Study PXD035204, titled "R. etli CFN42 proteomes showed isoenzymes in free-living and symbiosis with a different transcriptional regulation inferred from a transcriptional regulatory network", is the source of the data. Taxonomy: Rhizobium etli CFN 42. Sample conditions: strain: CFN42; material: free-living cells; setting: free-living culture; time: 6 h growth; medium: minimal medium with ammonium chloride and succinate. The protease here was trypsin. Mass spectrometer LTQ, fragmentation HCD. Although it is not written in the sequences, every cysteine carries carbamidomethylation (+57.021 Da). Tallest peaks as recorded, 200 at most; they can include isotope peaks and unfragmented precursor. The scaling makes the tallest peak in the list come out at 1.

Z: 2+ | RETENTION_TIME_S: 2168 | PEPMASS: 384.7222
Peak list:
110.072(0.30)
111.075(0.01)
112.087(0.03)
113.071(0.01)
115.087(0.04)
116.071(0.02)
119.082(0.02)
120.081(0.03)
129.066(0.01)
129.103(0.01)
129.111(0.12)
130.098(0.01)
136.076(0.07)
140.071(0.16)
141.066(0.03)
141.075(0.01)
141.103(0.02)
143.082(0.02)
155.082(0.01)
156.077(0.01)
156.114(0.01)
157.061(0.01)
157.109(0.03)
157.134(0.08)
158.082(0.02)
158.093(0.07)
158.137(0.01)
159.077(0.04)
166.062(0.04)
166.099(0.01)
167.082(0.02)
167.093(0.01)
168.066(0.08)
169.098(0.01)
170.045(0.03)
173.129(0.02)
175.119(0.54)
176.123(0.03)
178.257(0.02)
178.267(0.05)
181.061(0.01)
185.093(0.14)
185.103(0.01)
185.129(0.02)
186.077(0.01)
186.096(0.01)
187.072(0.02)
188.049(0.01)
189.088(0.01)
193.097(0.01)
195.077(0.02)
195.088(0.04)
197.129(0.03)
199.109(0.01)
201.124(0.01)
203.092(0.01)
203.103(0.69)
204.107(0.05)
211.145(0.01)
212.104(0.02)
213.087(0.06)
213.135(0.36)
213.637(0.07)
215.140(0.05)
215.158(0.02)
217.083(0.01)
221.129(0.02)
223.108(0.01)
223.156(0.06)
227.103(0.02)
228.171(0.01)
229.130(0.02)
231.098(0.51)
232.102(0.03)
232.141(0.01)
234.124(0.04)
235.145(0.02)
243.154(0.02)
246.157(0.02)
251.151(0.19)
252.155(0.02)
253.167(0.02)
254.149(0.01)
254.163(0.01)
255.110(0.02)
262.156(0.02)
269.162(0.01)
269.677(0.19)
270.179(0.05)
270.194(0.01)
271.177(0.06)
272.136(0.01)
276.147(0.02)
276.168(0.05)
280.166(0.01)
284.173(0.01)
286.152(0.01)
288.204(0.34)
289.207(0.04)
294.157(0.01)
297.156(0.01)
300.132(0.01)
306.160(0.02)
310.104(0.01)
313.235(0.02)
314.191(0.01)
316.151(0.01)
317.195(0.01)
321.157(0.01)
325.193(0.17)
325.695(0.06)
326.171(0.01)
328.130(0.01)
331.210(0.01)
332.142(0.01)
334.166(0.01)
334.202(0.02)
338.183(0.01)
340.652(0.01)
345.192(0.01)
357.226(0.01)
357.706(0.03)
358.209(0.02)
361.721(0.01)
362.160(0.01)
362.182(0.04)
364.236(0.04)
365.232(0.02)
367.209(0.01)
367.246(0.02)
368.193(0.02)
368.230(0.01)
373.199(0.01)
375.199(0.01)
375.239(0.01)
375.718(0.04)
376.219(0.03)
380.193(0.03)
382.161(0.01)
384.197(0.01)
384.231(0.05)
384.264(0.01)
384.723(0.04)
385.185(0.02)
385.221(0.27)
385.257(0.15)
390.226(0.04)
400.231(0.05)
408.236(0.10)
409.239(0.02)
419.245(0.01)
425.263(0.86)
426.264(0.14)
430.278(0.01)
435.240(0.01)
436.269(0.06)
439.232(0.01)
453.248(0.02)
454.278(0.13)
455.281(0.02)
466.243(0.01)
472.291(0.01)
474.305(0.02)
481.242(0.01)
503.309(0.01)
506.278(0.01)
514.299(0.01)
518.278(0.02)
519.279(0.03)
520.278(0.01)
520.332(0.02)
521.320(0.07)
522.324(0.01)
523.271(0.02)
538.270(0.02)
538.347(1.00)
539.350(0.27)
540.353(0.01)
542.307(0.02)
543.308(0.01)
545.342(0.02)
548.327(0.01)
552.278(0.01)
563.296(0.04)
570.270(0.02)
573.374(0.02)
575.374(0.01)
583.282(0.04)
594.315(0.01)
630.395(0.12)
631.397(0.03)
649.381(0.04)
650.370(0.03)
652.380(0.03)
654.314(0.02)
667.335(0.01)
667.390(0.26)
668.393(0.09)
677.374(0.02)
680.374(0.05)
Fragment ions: y1+ +R 175.119, y2+ +L 288.204, y3+ +S 375.239, y4+ +P 472.291, b2+ +AP 169.098, b3+ +Q 297.156, b5+ +PS 481.242, b6+ +L 594.315, y1-H2O+ 157.109, y1-NH3+ 158.093, y2-H2O+ 270.194, y2-NH3+ 271.177, y3-H2O+ 357.226, y4-H2O+ 454.278, y6-NH3+ 680.374, a2+ 141.103, a3+ 269.162, a5+ 453.248, p-H2O++ 375.718, p++ 384.723, immonium R-NH3 112.087, y1+ isotope 176.123, y2+ isotope 289.207, p-H2O++ isotope 376.219, y4-H2O+ isotope 455.281
Candidate sequences:
1. APQPSLR, medium
Precursor neutral mass: 767.430 Da
Likely co-fragmented peptide: HGVVSLR (2+, m/z 384.23): b2+ 195.088, b3+ 294.157, y4+ 474.305, y5+ 573.374, y6+ 630.395